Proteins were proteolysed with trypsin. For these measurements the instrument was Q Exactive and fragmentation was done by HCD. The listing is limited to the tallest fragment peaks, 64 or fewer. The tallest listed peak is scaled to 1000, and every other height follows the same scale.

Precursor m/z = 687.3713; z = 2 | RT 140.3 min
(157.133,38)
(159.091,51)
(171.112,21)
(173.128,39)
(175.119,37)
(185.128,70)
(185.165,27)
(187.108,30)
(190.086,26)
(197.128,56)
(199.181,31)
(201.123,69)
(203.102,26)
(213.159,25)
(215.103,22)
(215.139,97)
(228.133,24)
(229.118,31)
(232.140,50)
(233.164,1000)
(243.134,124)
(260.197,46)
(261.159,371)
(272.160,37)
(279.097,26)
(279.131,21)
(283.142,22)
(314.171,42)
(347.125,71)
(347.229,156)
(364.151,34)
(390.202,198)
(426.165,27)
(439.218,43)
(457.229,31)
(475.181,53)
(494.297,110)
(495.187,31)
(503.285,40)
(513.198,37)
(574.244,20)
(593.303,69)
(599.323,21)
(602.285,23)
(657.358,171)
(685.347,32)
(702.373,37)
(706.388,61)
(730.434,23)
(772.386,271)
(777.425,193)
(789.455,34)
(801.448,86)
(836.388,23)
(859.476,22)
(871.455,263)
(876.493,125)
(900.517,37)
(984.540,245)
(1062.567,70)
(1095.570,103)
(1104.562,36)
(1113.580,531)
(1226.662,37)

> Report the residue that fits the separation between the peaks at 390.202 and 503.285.
The spacing comes out at 113.083. That corresponds to leucine or isoleucine (L/I), residue mass 113.084.

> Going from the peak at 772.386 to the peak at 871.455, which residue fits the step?
Here the gap is 99.069, a match for valine (V) with its residue mass of 99.068.

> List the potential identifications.
FIELVDYFSLK 0.99

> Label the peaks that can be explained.
173.128 -> int(SL-CO) | 185.165 -> int(LV-CO) | 187.108 -> int(VD-CO) | 201.123 -> int(SL) | 213.159 -> int(LV) | 215.103 -> int(VD) | 215.139 -> int(IE-CO) | 233.164 -> a2 | 243.134 -> int(IE) | 260.197 -> y2 | 261.159 -> b2 | 279.097 -> int(DY) | 347.229 -> y3 | 390.202 -> b3 | 426.165 -> int(DYF) | 457.229 -> int(ELVD) | 494.297 -> y4 | 503.285 -> b4 | 513.198 -> int(DYFS) | 657.358 -> y5 | 772.386 -> y6 | 871.455 -> y7 | 984.540 -> y8 | 1095.570 -> y9-H2O | 1113.580 -> y9 | 1226.662 -> y10

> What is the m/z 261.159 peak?
m/z 261.159: b2, the first 2 residues (FI), charge 1+.

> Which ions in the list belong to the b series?
b2, b3 and b4.